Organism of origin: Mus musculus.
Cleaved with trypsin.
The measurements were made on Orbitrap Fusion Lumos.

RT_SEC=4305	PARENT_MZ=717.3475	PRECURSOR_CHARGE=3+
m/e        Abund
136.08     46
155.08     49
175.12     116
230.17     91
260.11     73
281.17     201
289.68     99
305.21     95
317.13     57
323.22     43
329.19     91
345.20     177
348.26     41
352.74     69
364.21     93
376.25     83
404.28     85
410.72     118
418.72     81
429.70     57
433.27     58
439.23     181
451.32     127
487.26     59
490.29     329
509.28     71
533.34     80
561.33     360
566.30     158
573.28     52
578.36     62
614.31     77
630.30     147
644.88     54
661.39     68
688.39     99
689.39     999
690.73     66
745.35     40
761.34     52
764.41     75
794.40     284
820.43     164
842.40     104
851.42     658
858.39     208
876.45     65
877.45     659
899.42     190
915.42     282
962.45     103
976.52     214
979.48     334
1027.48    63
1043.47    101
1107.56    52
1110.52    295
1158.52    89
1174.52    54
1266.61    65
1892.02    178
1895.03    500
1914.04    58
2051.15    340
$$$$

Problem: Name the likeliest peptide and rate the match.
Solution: [TMTpro]-AGGAQMGVMQGPMGPM[Oxidation]GPR 0.98

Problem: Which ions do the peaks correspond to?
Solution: 155.08 (internal GP); 175.12 (y1); 260.11 (internal QM); 305.21 (whole tag); 317.13 (internal QMG); 329.19 (y3); 348.26 (a1); 376.25 (b1); 429.70 (y8 2+); 433.27 (b2); 490.29 (b3); 509.28 (y5-CH4SO); 533.34 (a4); 561.33 (b4); 566.30 (y6-CH4SO); 573.28 (y5); 630.30 (y6); 661.39 (a5); 689.39 (b5); 761.34 (y7); 794.40 (y8-CH4SO); 820.43 (b6); 851.42 (y9-CH4SO); 858.39 (y8); 877.45 (b7); 915.42 (y9); 976.52 (b8); 979.48 (y10-CH4SO); 1043.47 (y10); 1107.56 (b9); 1110.52 (y11-CH4SO); 1174.52 (y11); 1266.61 (y13-CH4SO)

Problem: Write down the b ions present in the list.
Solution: b1, b2, b3, b4, b5, b6, b7, b8 and b9.

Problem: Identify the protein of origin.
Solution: Collagen alpha-1(II) chain (Col2a1, P28481), residues 191 to 209.